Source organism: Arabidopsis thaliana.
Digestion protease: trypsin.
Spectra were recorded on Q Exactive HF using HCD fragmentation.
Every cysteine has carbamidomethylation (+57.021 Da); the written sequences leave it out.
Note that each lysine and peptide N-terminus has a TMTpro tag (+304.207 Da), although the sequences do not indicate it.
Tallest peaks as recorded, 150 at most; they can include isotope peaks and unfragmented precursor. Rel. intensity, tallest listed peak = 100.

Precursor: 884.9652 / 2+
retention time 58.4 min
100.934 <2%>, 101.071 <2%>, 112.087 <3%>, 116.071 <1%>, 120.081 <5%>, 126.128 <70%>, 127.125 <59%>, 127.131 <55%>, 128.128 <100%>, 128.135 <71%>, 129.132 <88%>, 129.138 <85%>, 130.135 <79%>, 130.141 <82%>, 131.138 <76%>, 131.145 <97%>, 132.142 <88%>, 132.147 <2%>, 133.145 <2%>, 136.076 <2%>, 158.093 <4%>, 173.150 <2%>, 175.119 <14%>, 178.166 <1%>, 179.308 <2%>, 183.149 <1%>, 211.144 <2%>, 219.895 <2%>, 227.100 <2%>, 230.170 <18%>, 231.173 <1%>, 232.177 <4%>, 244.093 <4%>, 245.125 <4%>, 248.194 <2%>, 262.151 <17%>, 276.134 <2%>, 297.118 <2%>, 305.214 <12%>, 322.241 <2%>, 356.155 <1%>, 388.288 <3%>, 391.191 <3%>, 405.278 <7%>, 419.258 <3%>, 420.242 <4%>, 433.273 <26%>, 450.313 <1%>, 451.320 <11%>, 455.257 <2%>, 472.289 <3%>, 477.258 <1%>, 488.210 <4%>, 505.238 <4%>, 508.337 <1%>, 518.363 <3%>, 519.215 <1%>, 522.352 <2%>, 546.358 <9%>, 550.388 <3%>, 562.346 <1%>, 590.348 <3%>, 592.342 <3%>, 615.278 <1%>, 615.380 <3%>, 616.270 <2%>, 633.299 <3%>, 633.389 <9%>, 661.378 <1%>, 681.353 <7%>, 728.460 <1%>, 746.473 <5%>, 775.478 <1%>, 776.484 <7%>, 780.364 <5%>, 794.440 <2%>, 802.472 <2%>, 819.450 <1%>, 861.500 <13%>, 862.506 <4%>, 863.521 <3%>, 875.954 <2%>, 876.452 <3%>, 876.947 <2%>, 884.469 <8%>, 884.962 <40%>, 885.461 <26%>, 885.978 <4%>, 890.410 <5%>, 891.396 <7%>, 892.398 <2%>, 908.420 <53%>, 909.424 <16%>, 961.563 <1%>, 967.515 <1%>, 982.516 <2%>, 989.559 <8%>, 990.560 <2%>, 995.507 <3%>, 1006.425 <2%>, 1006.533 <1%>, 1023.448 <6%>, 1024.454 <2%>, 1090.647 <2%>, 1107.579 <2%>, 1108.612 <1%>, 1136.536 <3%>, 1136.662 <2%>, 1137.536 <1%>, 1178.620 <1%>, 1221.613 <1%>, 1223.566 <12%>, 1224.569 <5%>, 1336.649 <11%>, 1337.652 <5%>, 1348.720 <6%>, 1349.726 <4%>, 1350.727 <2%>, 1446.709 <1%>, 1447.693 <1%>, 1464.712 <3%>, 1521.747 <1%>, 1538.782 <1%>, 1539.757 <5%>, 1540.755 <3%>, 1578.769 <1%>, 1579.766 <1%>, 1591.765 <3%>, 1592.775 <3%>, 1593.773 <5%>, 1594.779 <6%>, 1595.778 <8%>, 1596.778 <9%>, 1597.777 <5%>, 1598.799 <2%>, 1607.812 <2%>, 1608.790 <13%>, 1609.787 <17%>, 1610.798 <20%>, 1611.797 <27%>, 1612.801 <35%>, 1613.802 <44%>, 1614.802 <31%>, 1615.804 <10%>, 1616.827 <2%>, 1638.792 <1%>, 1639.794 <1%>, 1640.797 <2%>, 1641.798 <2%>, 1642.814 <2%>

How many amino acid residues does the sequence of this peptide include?
12 residues.

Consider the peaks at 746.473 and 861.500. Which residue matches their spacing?
They sit 115.027 apart, and that matches aspartate (D) (residue mass 115.027).

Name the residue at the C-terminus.
R, that is, arginine.

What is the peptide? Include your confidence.
QLSLDQFQNESR
Match confidence: 99%

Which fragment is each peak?
175.119	y1+
262.151	y2+
391.191	y3+
505.238	y4+
633.299	y5+
780.364	y6+
908.420	y7+
1023.448	y8+
1136.536	y9+
1223.566	y10+
1336.649	y11+
433.273	b1+
546.358	b2+
633.389	b3+
746.473	b4+
861.500	b5+
989.559	b6+
158.093	y1-NH3+
245.125	y2-NH3+
488.210	y4-NH3+
616.270	y5-NH3+
890.410	y7-H2O+
891.396	y7-NH3+
1006.425	y8-NH3+
615.380	b3-H2O+
728.460	b4-H2O+
405.278	a1+
518.363	a2+
961.563	a6+
875.954	parent-H2O++
876.452	parent-NH3++
884.962	parent++
244.093	DQ internal
276.134	QF internal
101.071	Q immonium
112.087	R-NH3 immonium
120.081	F immonium
305.214	whole tag
126.128	reporter ion
127.125	reporter ion
127.131	reporter ion
128.128	reporter ion
128.135	reporter ion
129.132	reporter ion
129.138	reporter ion
130.135	reporter ion
130.141	reporter ion
131.138	reporter ion
131.145	reporter ion
132.142	reporter ion
132.147	reporter ion
133.145	reporter ion
862.506	b5+ iso1
876.947	parent-NH3++ iso1
885.461	parent++ iso1
892.398	y7-NH3+ iso1
909.424	y7+ iso1
990.560	b6+ iso1
1024.454	y8+ iso1
1137.536	y9+ iso1
1224.569	y10+ iso1
1337.652	y11+ iso1

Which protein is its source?
Serine/threonine-protein phosphatase BSL1 (BSL1, Q8L7U5), residues 489 to 500 (other genes whose proteins hold it: 2).

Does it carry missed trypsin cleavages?
No, none.